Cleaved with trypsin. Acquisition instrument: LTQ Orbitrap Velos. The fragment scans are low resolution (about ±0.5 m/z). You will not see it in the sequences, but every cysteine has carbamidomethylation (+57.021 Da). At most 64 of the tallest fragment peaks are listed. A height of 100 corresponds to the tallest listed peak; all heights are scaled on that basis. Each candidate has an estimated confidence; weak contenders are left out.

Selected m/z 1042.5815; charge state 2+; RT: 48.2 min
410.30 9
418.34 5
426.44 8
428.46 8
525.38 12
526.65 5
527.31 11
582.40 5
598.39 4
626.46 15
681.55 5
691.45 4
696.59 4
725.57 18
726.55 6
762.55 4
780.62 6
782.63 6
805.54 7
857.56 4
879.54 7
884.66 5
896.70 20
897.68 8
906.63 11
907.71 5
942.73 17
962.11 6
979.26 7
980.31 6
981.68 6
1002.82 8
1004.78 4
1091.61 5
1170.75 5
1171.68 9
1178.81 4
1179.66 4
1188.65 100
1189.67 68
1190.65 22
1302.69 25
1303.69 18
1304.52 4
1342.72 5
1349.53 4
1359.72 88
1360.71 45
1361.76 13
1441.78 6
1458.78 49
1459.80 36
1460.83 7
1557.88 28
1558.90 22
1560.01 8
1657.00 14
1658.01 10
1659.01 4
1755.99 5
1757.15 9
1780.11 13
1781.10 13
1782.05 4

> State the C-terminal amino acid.
Lysine, K.

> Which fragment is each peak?
418.34 = y4; 691.45 = y6; 805.54 = y7; 906.63 = y8; 1091.61 = y10; 1188.65 = y11; 1302.69 = y12; 1359.72 = y13; 1458.78 = y14; 1557.88 = y15; 1657.00 = y16; 1755.99 = y17; 942.73 = y18(2+); 428.46 = b4; 527.31 = b5; 626.46 = b6; 725.57 = b7; 782.63 = b8; 896.70 = b9; 1178.81 = b12; 1780.11 = b17; 1170.75 = y11-18; 1171.68 = y11-17; 1342.72 = y13-17; 1441.78 = y14-17; 410.30 = b4-18; 879.54 = b9-17; 726.55 = b7 M+1; 897.68 = b9 M+1; 907.71 = y8 M+1; 1189.67 = y11 M+1; 1303.69 = y12 M+1; 1360.71 = y13 M+1; 1459.80 = y14 M+1; 1558.90 = y15 M+1; 1658.01 = y16 M+1; 1781.10 = b17 M+1

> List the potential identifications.
  TVKVVVVGNPANTNCLIASK 0.99

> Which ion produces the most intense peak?
m/z 1188.65 = y11; the last 11 residues (PANTNCLIASK), charge 1+.